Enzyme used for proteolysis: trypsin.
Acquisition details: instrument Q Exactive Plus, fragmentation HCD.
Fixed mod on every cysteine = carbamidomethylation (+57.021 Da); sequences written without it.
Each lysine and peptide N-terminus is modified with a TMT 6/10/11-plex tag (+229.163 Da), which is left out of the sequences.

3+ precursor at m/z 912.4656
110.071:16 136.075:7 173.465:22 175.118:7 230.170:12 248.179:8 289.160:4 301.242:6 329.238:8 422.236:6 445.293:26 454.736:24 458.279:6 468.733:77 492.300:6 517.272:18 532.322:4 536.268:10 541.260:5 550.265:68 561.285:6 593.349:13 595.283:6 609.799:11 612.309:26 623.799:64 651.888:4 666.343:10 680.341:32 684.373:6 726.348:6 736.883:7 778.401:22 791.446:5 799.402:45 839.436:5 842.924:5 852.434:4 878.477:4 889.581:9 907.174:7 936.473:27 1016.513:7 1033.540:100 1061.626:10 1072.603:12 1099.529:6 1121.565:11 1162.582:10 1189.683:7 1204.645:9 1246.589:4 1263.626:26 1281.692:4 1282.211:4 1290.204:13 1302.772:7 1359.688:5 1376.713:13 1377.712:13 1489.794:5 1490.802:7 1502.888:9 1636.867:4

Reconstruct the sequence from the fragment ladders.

Taking the precursor at m/z 912.4656 with its charge of 3+, we get a neutral mass of 2734.375 Da.

The y ions, taken from the C-terminus, build up from water plus a proton (19.018):
y1 175.118: +156.100 = R
y2 289.160: +114.042 = N
y? 612.309: +323.149 = tentatively H + W, order unknown
y? 726.348: +114.039 = N
y? 839.436: +113.088 = L/I
y? 1033.540: +194.104 = a mass that would fit P + P
y? 1162.582: +129.042 = E
y? 1263.626: +101.044 = T
y? 1376.713: +113.087 = L/I
y? 1489.794: +113.081 = L/I
y? 1636.867: +147.073 = F
The last y ion falls 1098.52 short of MH+, which corresponds to a gap, not read here

From the N-terminus, the b series, with one proton (1.007) as its origin:
b1 329.238: +328.231 = V with the terminal +229.16
b2 458.279: +129.041 = E
b4 684.373: +226.094 = tentatively E + P, order unknown
b5 799.402: +115.029 = D
b7 1099.529: +300.127 = tentatively H + Y, or N + W, order unknown
b8 1246.589: +147.060 = F
b9 1359.688: +113.099 = L/I

Combined: VE(226.094 Da)D(300.127 Da)FLLTE(194.104 Da)LN(323.149 Da)NR. These steps give only the mass of each gap. Any L could be I.

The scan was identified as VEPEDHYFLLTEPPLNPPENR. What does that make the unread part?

226.094 = PE (calculated 226.095)
300.127 = HY (calculated 300.122)
194.104 = PP (calculated 194.106)
323.149 = PPE (calculated 323.148)
Whole peptide: calculated 2734.381 Da, measured 2734.375.

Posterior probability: 99%
Assignments:
* 110.071 = H immonium
* 136.075 = Y immonium
* 175.118 = y1
* 230.170 = intact tag
* 289.160 = y2
* 301.242 = a1
* 329.238 = b1
* 422.236 = int PPLN
* 458.279 = b2
* 468.733 = b6^2+
* 517.272 = y9^2+
* 541.260 = b7-H2O^2+
* 550.265 = b7^2+
* 595.283 = y5-NH3
* 612.309 = y5
* 623.799 = b8^2+
* 680.341 = b9^2+
* 684.373 = b4
* 726.348 = y6
* 736.883 = b10^2+
* 778.401 = b11-H2O^2+
* 799.402 = b5
* 839.436 = y7
* 842.924 = b12-H2O^2+
* 1016.513 = y9-NH3
* 1033.540 = y9
* 1099.529 = b7
* 1162.582 = y10
* 1246.589 = b8
* 1263.626 = y11
* 1359.688 = b9
* 1376.713 = y12
* 1377.712 = y12 isotope
* 1489.794 = y13
* 1490.802 = y13 isotope
* 1636.867 = y14